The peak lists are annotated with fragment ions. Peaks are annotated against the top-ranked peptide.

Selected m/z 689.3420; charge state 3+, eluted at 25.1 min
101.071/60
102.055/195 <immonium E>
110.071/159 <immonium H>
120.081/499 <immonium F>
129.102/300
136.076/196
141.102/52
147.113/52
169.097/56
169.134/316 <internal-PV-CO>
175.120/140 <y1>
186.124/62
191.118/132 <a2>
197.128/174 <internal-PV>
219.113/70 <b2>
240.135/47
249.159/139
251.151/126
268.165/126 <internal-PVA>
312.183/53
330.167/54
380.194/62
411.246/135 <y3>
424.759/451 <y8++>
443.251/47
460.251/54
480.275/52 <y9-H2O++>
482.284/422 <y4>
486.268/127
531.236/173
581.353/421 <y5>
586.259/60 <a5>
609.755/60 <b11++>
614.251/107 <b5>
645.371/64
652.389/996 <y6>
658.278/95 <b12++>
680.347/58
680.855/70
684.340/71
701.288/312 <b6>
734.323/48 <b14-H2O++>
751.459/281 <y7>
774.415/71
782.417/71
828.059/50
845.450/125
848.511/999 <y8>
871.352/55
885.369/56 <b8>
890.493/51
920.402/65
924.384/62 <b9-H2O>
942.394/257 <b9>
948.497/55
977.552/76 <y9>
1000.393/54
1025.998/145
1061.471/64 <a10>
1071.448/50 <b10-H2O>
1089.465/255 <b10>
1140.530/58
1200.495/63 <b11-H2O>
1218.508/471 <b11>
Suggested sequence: AFEEHSPSGFEPVAVAVHR - very high, 99%
PTMs: none | Formula: C93H136N26O28 | Calculated mass: 2065.0017 Da | Error: +1.2 ppm | Bond coverage: 13 of 18 | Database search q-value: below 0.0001 | Protein: Cytochrome B561 (Amuc_2130, B2UPR1) | Order not shown by the fragments: A1-F2, E3-H5, P7-S8, V17-H18

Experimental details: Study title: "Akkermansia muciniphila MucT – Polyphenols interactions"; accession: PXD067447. Organism of origin: Akkermansia muciniphila ATCC BAA-835. The study examines how the gut bacterium Akkermansia muciniphila MucT adapts at the proteome level to dietary proanthocyanidins, with attention to iron acquisition and xenosiderophore uptake. Cultures were grown in basal medium with cranberry PACs, grape skin PACs, urolithin A or a vehicle control, in triplicate, and harvested after 12 and 21 hours. Conditions of this sample: strain: MucT (ATCC BAA-835); material: cells; medium: basal medium; treatment: vehicle control; time: 12 h. The proteins underwent trypsin digestion. The mass spectrometer used was Orbitrap Exploris 480, with HCD as the fragmentation method.